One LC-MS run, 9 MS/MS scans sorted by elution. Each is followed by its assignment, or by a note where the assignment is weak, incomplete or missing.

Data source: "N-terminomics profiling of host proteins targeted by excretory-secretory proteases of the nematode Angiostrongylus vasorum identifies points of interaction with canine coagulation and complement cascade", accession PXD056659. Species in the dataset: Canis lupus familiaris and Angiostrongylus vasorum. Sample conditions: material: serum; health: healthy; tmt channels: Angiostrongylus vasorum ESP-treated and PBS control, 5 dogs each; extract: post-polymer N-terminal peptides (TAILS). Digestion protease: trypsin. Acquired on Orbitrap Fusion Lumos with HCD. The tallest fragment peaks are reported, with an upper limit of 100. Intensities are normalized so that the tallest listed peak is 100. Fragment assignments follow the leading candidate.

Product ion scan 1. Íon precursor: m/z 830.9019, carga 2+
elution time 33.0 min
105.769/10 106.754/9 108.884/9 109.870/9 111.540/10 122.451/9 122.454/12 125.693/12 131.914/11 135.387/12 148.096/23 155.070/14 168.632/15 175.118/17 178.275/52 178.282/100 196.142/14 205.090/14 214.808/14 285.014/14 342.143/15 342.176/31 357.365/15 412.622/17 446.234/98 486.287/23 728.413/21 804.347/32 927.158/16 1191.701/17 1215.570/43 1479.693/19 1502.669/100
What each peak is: 175.12: y1+ +R | 446.23: y4+ +SPS | 804.35: y8+ | 486.29: b3+ +[TMT6plex]-AGQ | 728.41: b5+ +LE | 1215.57: b10+ | 342.18: y3-NH3+
Best hit: [TMT6plex]-AGQLEEGGEDSPSR (0.80) or anything else (0.20)
Neutral mass: 1659.789 Da

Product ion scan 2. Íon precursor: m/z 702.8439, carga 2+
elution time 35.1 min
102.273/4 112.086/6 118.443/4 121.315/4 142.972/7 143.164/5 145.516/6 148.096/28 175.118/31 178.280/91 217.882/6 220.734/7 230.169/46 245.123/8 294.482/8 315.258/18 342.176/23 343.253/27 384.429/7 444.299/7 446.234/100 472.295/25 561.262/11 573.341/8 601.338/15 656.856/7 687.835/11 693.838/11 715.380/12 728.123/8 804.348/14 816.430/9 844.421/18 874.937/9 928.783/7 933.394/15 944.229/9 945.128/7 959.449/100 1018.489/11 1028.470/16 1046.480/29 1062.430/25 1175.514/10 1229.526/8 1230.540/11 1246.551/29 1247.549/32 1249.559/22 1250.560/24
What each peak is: 175.12: y1+ +R | 446.23: y4+ +SPS | 561.26: y5+ +D | 804.35: y8+ +GGE | 933.39: y9+ +E | 1062.43: y10+ +E | 343.25: b1+ +[TMT6plex]-L | 472.30: b2+ +E | 601.34: b3+ +E | 715.38: b5+ +GG | 844.42: b6+ +E | 959.45: b7+ +D | 1046.48: b8+ +S | 245.12: y2-NH3+ | 342.18: y3-NH3+ | 1028.47: b8-H2O+ | 315.26: a1+ | 444.30: a2+ | 573.34: a3+ | 816.43: a6+ | 1018.49: a8+ | 693.84: p-H2O++ | 112.09: Imm-R-NH3 | 230.17: whole tag
Best hit: [TMT6plex]-LEEGGEDSPSR (0.99)
Chemical formula: C54[13C]4H94N15[15N]O24 | Calculated mass: 1403.6731 Da | Neutral mass: 1403.673 Da | Stretches of unproven order: P9-S10

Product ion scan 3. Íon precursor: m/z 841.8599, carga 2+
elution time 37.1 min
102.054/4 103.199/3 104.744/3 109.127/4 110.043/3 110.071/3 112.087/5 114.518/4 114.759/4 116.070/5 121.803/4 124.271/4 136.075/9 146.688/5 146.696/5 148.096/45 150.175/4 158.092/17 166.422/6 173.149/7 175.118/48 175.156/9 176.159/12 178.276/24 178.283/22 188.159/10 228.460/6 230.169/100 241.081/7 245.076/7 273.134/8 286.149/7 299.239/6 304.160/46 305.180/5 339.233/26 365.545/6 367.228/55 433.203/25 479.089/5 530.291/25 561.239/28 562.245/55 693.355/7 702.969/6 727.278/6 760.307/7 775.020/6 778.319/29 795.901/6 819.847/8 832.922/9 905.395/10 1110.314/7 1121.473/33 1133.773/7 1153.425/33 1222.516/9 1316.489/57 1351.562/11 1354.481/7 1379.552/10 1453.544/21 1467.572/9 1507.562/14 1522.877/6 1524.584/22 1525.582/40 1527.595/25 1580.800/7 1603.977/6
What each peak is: 175.12: y1+ +R | 304.16: y2+ +E | 433.20: y3+ +E | 562.25: y4+ +E | 778.32: y6+ +TD | 1153.43: y9+ +YD[Dehydrated]D | 1316.49: y10+ +Y | 367.23: b1+ +[TMT6plex]-H | 530.29: b2+ +Y | 693.36: b3+ +Y | 905.40: b5+ +D[Dehydrated]D | 1121.47: b7+ +TD | 561.24: b7++ | 1379.55: b9+ +EE | 158.09: y1-NH3+ | 286.15: y2-H2O+ | 760.31: y6-H2O+ | 339.23: a1+ | 1351.56: a9+ | 245.08: DE internal | 102.05: Imm-E | 110.07: Imm-H | 112.09: Imm-R-NH3 | 136.08: Imm-Y | 230.17: whole tag
Best hit: [TMT6plex]-HYYD[Dehydrated]DTDEEER (0.45) or [TMT6plex]-HYYDD[Dehydrated]TDEEER (0.45)
Positional isomers that this scan does not fully resolve.
Neutral mass: 1681.705 Da

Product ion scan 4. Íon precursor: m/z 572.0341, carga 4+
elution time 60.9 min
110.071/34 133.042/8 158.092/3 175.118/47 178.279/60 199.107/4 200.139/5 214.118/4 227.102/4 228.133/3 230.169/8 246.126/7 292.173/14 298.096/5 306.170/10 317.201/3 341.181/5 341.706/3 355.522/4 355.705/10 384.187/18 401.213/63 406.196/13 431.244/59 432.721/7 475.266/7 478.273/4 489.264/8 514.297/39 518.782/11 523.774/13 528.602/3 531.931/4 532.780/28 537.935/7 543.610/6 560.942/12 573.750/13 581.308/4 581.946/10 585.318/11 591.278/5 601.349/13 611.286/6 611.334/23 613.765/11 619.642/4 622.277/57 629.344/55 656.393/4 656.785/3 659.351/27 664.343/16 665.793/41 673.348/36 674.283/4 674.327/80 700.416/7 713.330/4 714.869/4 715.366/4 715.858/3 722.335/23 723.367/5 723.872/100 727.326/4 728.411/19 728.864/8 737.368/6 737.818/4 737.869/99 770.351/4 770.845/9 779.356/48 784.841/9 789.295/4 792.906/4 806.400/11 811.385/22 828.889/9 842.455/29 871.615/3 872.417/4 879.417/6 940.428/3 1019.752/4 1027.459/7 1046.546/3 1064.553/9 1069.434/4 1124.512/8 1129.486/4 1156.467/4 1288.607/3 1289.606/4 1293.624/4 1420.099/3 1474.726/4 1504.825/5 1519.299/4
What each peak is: no assignments
Best hit: no reliable match
Neutral mass: 2284.107 Da

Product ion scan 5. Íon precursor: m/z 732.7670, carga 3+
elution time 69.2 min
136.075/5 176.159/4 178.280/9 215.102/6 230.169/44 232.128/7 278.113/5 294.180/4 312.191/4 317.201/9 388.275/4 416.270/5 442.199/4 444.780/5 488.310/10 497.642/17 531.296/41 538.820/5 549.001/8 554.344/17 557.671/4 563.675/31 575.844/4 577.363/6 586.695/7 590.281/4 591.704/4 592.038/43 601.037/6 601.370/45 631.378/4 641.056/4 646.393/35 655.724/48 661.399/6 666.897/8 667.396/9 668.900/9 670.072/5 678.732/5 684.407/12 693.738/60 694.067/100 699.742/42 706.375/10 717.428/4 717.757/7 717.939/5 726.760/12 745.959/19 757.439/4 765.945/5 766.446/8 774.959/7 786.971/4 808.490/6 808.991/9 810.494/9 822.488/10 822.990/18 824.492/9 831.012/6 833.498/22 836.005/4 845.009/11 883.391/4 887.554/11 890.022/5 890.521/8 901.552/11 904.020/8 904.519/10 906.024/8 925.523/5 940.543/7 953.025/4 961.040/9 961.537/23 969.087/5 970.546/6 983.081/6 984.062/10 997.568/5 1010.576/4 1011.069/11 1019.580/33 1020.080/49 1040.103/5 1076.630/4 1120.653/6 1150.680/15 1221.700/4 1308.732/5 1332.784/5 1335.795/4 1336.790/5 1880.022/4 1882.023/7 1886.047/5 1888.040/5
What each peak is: 232.13: y2+ +NV | 706.38: y6+ | 1120.65: y8+ +GK[TMT6plex] | 1221.70: y9+ +T | 1308.73: y10+ +S | 833.50: y11++ +K[TMT6plex] | 940.54: y13++ +VD | 317.20: b1+ +[TMT6plex]-S | 416.27: b2+ +V | 531.30: b3+ +D | 444.78: b4++ +K[TMT6plex] | 1076.63: b6+ +ST | 538.82: b6++ | 745.96: b8++ +GK[TMT6plex] | 845.01: b10++ +PT | 901.55: b11++ +L | 983.08: b12++ +Y | 1040.10: b13++ +N | 215.10: y2-NH3+ | 824.49: y11-H2O++ | 836.01: b10-H2O++ | 388.28: a2+ | 726.76: p-H2O+++ | 136.08: Imm-Y | 230.17: whole tag
Best hit: [TMT6plex]-SVDK[TMT6plex]STGK[TMT6plex]PTLYNV (0.99)
Chemical formula: C90[13C]12H169N20[15N]3O29 | Calculated mass: 2195.2770 Da | Neutral mass: 2195.279 Da | Stretches of unproven order: G7-K8, P9-T10

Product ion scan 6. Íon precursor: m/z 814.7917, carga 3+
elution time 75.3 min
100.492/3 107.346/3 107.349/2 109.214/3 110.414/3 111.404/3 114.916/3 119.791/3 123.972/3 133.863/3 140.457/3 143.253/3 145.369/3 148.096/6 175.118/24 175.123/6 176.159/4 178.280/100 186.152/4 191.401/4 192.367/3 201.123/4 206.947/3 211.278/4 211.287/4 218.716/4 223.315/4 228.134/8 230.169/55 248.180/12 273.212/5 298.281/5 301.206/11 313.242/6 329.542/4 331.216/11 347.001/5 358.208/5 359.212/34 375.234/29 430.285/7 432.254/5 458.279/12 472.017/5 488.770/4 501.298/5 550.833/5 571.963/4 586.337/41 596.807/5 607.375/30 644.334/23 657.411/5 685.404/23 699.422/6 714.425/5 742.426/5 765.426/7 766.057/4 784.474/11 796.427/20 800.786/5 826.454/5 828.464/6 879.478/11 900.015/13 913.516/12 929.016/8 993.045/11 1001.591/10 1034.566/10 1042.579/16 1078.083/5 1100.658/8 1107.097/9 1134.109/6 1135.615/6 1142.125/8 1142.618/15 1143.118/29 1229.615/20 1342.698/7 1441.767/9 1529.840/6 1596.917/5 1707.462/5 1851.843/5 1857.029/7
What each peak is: 175.12: y1+ +R | 375.23: y3+ +SL | 644.33: y6+ +PGD | 1001.59: y7+ +K[TMT6plex] | 501.30: y7++ | 1100.66: y8+ +V | 550.83: y8++ | 607.38: y9++ +L | 1529.84: y13+ | 765.43: y13++ | 879.48: y15++ +VE | 1857.03: y16+ +V | 929.02: y16++ | 993.05: y17++ +Q | 1042.58: y18++ +V | 359.21: b1+ +[TMT6plex]-E | 458.28: b2+ +V | 586.34: b3+ +Q | 685.40: b4+ +V | 784.47: b5+ +V | 913.52: b6+ +E | 1229.62: b10+ | 1342.70: b11+ +L | 1441.77: b12+ +V | 900.02: b13++ +K[TMT6plex] | 1034.57: b16++ +PGD | 1078.08: b17++ +S | 358.21: y3-NH3+ | 331.22: a1+ | 430.29: a2+ | 657.41: a4+ | 201.12: SL internal | 228.13: VQ internal | 230.17: whole tag
Best hit: [TMT6plex]-EVQVVESGGDLVK[TMT6plex]PGDSLR (0.75) or anything else (0.25)
Neutral mass: 2441.353 Da

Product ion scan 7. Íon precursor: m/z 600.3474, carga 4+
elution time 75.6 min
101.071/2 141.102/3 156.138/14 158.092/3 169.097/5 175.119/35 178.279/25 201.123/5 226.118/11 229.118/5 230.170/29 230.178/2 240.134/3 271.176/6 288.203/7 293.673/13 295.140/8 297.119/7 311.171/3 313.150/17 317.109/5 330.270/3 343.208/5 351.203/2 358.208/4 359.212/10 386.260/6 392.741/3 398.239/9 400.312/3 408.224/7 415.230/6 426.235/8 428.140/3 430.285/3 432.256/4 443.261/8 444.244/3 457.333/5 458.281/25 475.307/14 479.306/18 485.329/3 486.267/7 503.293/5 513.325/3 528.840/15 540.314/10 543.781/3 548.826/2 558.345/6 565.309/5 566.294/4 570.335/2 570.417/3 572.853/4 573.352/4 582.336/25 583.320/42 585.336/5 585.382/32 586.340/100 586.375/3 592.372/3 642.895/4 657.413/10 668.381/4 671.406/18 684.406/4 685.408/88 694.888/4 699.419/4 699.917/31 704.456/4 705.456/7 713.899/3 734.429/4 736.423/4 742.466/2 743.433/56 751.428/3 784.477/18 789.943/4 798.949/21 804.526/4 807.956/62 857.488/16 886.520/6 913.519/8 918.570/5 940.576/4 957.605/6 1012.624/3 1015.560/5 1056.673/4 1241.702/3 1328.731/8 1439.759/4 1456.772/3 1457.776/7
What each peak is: 175.12: y1+ +R | 288.20: y2+ +L | 432.26: y4+ +GS | 503.29: y5+ +A | 957.61: y7+ +K[TMT6plex]P | 479.31: y7++ | 1056.67: y8+ +V | 528.84: y8++ | 585.38: y9++ +L | 642.90: y10++ +D | 671.41: y11++ +G | 699.92: y12++ +G | 743.43: y13++ +S | 807.96: y14++ +E | 857.49: y15++ +V | 359.21: b1+ +[TMT6plex]-E | 458.28: b2+ +V | 586.34: b3+ +Q | 685.41: b4+ +V | 784.48: b5+ +V | 913.52: b6+ +E | 158.09: y1-NH3+ | 271.18: y2-NH3+ | 358.21: y3-NH3+ | 415.23: y4-NH3+ | 486.27: y5-NH3+ | 582.34: y6-H2O+ | 583.32: y6-NH3+ | 940.58: y7-NH3+ | 734.43: y13-H2O++ | 798.95: y14-H2O++ | 668.38: b4-NH3+ | 430.29: a2+ | 558.35: a3+ | 657.41: a4+ | 141.10: PA-CO internal | 169.10: PA internal | 201.12: SL internal | 226.12: PAG internal | 229.12: VE internal | 313.15: PAGS internal | 317.11: SGGD internal | 426.24: PAGSL internal | 457.33: VK[TMT6plex] internal | 570.42: LVK[TMT6plex] internal | 101.07: Imm-Q | 230.17: whole tag
Best hit: [TMT6plex]-EVQVVESGGDLVK[TMT6plex]PAGSLR (0.75) or anything else (0.25)
Neutral mass: 2397.360 Da

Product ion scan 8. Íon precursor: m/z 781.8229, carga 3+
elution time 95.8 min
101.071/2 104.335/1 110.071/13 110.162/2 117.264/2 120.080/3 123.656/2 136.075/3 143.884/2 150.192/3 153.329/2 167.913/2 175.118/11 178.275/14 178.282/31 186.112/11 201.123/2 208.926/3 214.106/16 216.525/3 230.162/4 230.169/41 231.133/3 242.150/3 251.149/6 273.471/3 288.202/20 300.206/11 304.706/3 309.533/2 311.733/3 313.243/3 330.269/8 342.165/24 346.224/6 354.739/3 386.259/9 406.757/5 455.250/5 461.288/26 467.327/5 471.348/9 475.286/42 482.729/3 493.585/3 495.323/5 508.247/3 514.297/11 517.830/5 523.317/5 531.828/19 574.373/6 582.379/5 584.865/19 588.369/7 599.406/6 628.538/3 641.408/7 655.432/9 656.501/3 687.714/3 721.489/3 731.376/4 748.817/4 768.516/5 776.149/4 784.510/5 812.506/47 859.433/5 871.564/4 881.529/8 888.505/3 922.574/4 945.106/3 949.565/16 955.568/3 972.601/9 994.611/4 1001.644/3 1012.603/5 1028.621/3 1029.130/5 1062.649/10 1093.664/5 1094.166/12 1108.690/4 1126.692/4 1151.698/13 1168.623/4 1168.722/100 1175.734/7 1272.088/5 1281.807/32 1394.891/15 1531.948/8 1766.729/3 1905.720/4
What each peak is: 175.12: y1+ +R | 288.20: y2+ +I | 514.30: y4+ +PE | 972.60: y6+ +TK[TMT6plex] | 1168.72: y8+ +PV | 584.87: y8++ | 1281.81: y9+ +L | 641.41: y9++ | 1394.89: y10+ +L | 1531.95: y11+ +H | 812.51: b4+ | 406.76: b4++ | 949.57: b5+ +H | 475.29: b5++ | 1062.65: b6+ +L | 531.83: b6++ | 1175.73: b7+ +L | 588.37: b7++ | 1028.62: b13++ | 955.57: y6-NH3+ | 1151.70: y8-NH3+ | 523.32: b6-NH3++ | 784.51: a4+ | 776.15: p-NH3+++ | 201.12: VT internal | 242.15: QI internal | 251.15: HL internal | 461.29: HLLP internal | 655.43: PVTK[TMT6plex] internal | 881.53: PVTK[TMT6plex]PE internal | 101.07: Imm-Q | 110.07: Imm-H | 230.17: whole tag | 1029.13: b13++ isotope
Best hit: [TMT6plex]-LQIK[Succinyl]HLLPVTK[TMT6plex]PEIR (0.90)
Chemical formula: C103[13C]8H189N25[15N]2O27 | Calculated mass: 2342.4455 Da | Neutral mass: 2342.447 Da | Stretches of unproven order: L1-K4, P8-V9, T10-K11, P12-E13

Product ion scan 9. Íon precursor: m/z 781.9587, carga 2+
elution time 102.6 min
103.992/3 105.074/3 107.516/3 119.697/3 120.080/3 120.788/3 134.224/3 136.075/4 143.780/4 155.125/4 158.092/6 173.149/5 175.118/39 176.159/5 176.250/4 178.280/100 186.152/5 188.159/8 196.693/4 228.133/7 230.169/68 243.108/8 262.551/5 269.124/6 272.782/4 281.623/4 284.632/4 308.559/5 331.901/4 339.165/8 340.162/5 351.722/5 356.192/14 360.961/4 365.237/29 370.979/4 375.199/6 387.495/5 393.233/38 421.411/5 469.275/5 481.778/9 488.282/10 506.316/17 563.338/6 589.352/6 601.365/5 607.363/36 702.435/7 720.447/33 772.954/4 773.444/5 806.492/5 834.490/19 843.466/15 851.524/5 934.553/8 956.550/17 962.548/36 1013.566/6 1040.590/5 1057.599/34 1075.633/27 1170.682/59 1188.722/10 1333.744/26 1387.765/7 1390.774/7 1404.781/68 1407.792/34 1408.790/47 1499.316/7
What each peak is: 175.12: y1+ +R | 375.20: y3+ +AE | 488.28: y4+ +L | 601.37: y5+ +L | 843.47: y7+ +NQ | 956.55: y8+ +I | 1057.60: y9+ +T | 1170.68: y10+ +L | 393.23: b1+ +[TMT6plex]-Y | 506.32: b2+ +L | 607.36: b3+ +T | 720.45: b4+ +I | 834.49: b5+ +N | 962.55: b6+ +Q | 1075.63: b7+ +L | 1188.72: b8+ +L | 158.09: y1-NH3+ | 589.35: b3-H2O+ | 702.44: b4-H2O+ | 365.24: a1+ | 806.49: a5+ | 934.55: a6+ | 772.95: p-H2O++ | 773.44: p-NH3++ | 228.13: IN internal | 243.11: NQ internal | 356.19: INQ internal | 469.28: INQL internal | 136.08: Imm-Y | 230.17: whole tag
Best hit: [TMT6plex]-YLTINQLLAER (0.99)
Chemical formula: C68[13C]4H120N17[15N]O20 | Calculated mass: 1561.9031 Da | Neutral mass: 1561.903 Da | Stretches of unproven order: A9-E10